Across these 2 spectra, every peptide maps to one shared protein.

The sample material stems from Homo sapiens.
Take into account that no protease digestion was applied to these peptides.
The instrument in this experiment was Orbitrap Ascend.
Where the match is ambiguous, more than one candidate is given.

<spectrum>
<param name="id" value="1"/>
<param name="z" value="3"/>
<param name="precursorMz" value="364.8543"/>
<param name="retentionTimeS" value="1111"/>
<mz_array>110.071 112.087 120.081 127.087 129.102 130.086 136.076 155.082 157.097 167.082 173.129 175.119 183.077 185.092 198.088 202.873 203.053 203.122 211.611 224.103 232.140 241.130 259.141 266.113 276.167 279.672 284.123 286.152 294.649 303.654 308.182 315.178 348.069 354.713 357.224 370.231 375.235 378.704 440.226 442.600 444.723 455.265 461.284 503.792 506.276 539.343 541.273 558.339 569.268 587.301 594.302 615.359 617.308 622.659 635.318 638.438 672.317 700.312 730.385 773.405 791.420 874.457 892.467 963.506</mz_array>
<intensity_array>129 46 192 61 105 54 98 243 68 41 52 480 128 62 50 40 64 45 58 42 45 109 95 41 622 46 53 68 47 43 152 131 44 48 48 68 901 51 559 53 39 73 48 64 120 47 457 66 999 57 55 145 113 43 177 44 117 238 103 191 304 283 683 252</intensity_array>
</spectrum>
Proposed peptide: EATREMVTR - 99%
What each peak is:
- y1, 175.119
- y2, 276.167
- y3, 375.235
- y4, 506.276
- y5, 635.318
- y6, 791.420
- y7, 892.467
- y8, 963.506
- y2-NH3, 259.141
- y3-H2O, 357.224
- y5-H2O, 617.308
- y6-H2O, 773.405
- y7-H2O, 874.457
- b2-H2O, 183.077
- b3-H2O, 284.123
- b4-H2O, 440.226
- b5-H2O, 569.268
- b6-H2O, 700.312
- int RE, 286.152
- immonium R-NH3, 112.087

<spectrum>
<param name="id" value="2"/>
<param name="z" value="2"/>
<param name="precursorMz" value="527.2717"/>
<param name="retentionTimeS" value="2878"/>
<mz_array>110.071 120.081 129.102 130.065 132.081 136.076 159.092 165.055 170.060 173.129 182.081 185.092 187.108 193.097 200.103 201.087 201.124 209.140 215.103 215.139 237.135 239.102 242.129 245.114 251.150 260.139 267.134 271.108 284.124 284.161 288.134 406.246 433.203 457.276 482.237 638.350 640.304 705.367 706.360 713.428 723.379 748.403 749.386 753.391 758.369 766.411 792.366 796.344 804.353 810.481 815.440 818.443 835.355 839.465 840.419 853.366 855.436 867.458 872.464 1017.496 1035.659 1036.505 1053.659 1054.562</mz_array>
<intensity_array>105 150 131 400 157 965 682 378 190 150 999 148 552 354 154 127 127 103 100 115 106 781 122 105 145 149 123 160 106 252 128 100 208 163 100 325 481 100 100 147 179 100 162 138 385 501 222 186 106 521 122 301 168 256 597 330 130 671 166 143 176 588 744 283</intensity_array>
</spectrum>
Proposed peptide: WTQKVTAGY - 99%
What each peak is:
- y1, 182.081
- y2, 239.102
- y6, 638.350
- y7, 766.411
- y8, 867.458
- b2, 288.134
- b7, 815.440
- b8, 872.464
- y7-H2O, 748.403
- y7-NH3, 749.386
- b8-NH3, 855.436
- a2, 260.139
- int TQKV, 457.276
- immonium Y, 136.076
- immonium W, 159.092

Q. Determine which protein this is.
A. Microtubule-actin cross-linking factor 1, isoforms 1/2/3/4/5 (MACF1, Q9UPN3).